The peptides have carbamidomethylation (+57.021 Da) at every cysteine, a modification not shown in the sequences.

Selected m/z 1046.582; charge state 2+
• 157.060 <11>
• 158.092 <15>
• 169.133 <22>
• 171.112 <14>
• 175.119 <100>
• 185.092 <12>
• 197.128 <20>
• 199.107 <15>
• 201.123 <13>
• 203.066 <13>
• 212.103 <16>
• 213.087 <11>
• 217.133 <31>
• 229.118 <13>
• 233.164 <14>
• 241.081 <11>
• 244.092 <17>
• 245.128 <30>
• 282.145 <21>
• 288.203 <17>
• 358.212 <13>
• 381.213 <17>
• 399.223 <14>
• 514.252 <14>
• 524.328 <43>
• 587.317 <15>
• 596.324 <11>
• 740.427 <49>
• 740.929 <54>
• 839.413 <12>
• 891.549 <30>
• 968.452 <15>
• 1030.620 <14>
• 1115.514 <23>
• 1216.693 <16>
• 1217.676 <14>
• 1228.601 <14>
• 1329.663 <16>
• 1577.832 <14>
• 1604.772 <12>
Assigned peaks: {"175.12": "y1", "740.93": "y12^2+i", "740.43": "y12^2", "891.55": "y7", "169.13": "a2", "197.13": "b2", "381.21": "b4-H2O", "288.20": "y2", "1216.69": "y10-NH3", "158.09": "y1-NH3", "399.22": "b4", "1030.62": "y8-NH3", "514.25": "internal-PTTVD", "358.21": "internal-PFL"}
Candidate peptides:
1) VPTTVDFVADRPFLFVIR: good
Mods: none
Chemical formula: C100H154N24O25
Calculated mass: 2091.1517 Da
Cleavages seen: 6 of 17
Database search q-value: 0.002
Observed mass: 2091.149 Da

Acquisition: The digesting enzyme was trypsin. Fragmentation by HCD.